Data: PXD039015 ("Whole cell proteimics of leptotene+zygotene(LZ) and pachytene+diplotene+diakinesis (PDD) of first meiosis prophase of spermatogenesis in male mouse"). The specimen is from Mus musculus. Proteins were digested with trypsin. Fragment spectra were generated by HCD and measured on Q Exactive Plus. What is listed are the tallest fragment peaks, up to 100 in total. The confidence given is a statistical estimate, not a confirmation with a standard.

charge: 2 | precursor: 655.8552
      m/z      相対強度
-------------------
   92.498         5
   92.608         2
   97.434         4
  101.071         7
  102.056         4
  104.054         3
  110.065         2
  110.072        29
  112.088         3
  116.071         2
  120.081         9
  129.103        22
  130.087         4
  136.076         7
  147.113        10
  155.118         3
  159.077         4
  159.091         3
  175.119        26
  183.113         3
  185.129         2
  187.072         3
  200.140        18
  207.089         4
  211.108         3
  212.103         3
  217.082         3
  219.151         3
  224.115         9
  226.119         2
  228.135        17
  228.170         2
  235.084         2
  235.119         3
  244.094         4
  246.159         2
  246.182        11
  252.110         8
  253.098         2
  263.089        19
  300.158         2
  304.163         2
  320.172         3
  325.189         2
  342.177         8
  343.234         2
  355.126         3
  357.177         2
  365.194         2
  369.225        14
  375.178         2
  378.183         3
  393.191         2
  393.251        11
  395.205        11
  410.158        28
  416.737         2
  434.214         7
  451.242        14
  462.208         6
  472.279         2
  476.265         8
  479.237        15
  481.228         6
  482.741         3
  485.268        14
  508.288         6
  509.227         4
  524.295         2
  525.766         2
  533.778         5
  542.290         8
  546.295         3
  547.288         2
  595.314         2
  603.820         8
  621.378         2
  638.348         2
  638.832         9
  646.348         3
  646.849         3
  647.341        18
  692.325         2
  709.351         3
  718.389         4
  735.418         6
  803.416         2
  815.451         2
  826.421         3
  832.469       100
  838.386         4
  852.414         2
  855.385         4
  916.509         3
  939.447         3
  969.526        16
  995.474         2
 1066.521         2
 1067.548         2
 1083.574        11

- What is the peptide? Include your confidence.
  NLNHPNIIGYR
Est. probability: 99%

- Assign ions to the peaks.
  m/z 110.072: imm(H)
m/z 112.088: imm(R-NH3)
m/z 136.076: imm(Y)
m/z 175.119: y1
m/z 200.140: a2
m/z 211.108: b2-NH3
m/z 212.103: internal PN
m/z 224.115: internal NH-CO
m/z 228.135: b2
m/z 235.119: internal HP
m/z 252.110: internal NH
m/z 320.172: y2-H2O
m/z 325.189: internal PNI
m/z 342.177: b3
m/z 365.194: internal LNH
m/z 378.183: y3-NH3
m/z 395.205: y3
m/z 416.737: y7²⁺
m/z 451.242: a4
m/z 462.208: b4-NH3
m/z 479.237: b4
m/z 485.268: y8²⁺
m/z 508.288: y4
m/z 533.778: y9-NH3²⁺
m/z 542.290: y9²⁺
m/z 621.378: y5
m/z 646.849: p-H2O²⁺
m/z 647.341: p-NH3²⁺
m/z 718.389: y6-NH3
m/z 735.418: y6
m/z 803.416: b7
m/z 815.451: y7-NH3
m/z 832.469: y7
m/z 916.509: b8
m/z 969.526: y8
m/z 1083.574: y9

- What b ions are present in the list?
  b2, b3, b4, b7 and b8.